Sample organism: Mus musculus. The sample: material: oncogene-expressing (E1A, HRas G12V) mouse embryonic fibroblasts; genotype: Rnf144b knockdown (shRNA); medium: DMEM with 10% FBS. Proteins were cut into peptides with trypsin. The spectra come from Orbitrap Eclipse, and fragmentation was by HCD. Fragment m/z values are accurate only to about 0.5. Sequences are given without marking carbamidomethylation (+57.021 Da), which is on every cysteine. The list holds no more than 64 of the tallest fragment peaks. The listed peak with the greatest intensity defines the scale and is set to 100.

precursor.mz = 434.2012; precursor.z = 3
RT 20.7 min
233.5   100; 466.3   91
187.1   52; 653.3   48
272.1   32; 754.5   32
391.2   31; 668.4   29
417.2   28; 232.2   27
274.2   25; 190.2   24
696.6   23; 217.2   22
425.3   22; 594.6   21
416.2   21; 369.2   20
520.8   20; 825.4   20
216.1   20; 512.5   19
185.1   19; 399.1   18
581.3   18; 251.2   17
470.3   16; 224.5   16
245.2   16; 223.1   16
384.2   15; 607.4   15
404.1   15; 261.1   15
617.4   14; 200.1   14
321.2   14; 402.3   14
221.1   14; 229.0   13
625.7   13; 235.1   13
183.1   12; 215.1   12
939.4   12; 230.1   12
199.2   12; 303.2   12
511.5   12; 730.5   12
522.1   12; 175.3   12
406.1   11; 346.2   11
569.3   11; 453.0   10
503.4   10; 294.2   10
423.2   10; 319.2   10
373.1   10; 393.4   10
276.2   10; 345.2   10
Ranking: {"LFTNEDDPHGR": 0.99}
Modified residues: none | Share of listed intensity explained: 24% | Bonds covered: 9 of 10 | Protein: X-ray repair cross-complementing protein 6 (Xrcc6, P23475) | Taxon: Mus musculus | Measured neutral mass: 1299.582 Da | Order taken from the database: G10-R11
Assigned peaks:
mz,ion
185.1,y3++
215.1,y2-NH3
232.2,y2
261.1,b2
303.2,b5++
369.2,y3
466.3,y4
470.3,y8++
520.8,y9++
581.3,y5
594.6,y10++
825.4,y7
939.4,y8